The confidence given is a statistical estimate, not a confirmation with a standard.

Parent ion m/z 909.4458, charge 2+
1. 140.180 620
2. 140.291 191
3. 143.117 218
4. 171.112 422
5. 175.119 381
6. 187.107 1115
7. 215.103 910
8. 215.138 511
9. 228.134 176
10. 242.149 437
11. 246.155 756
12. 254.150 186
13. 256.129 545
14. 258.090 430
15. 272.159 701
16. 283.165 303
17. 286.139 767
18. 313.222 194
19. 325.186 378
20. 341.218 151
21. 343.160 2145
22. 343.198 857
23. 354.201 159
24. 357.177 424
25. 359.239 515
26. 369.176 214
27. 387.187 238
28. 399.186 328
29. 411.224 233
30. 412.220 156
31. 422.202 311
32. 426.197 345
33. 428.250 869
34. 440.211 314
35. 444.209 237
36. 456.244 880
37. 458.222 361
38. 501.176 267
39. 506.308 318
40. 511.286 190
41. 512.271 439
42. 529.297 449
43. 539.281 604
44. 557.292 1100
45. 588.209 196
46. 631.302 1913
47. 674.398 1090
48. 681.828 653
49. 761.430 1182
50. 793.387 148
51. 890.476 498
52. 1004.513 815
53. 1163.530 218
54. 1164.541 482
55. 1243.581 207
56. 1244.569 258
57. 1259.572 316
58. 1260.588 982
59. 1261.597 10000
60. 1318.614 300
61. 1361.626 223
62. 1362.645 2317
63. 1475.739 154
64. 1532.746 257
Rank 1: DVAGLTPC[Carbamidomethyl]NESPAFIAR, 99%
Modifications: carbamidomethylation on C8; Theoretical neutral mass: 1816.8778 Da; Error: -0.4 ppm; Explained intensity: 82%; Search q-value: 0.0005; Peptide ends: one end was not made by the enzyme
Peak labels:
* 143.117 = internal VA-CO
* 171.112 = internal VA
* 175.119 = y1
* 187.107 = a2
* 215.103 = b2
* 215.138 = internal LT
* 228.134 = internal VAG
* 242.149 = internal AGL
* 246.155 = y2
* 254.150 = internal GLT-H2O
* 256.129 = internal SPA
* 258.090 = internal PC[Carbamidomethyl]
* 272.159 = internal GLT
* 286.139 = b3
* 341.218 = internal VAGL
* 343.160 = b4
* 343.198 = internal AGLT
* 359.239 = y3
* 428.250 = a5
* 456.244 = b5
* 501.176 = internal PC[Carbamidomethyl]NE
* 506.308 = y4
* 529.297 = a6
* 539.281 = b6-H2O
* 557.292 = b6
* 588.209 = internal PC[Carbamidomethyl]NES
* 631.302 = y11++
* 674.398 = y6
* 681.828 = y12++
* 761.430 = y7
* 793.387 = y15-H2O++
* 890.476 = y8
* 1004.513 = y9
* 1164.541 = y10
* 1243.581 = y11-H2O
* 1244.569 = y11-NH3
* 1261.597 = y11
* 1362.645 = y12
* 1475.739 = y13
* 1532.746 = y14

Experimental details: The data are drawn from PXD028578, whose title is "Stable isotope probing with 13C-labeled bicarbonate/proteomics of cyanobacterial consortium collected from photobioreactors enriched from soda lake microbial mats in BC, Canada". The sample was obtained from Phormidium sp. OSCR. Sample conditions: material: cell pellet; treatment: 13C-bicarbonate (2% 13C); setting: stirred photobioreactor, 16:8 h light:dark. Proteolysis was carried out with trypsin. Peptides were fragmented with HCD and the spectra were recorded on Q Exactive.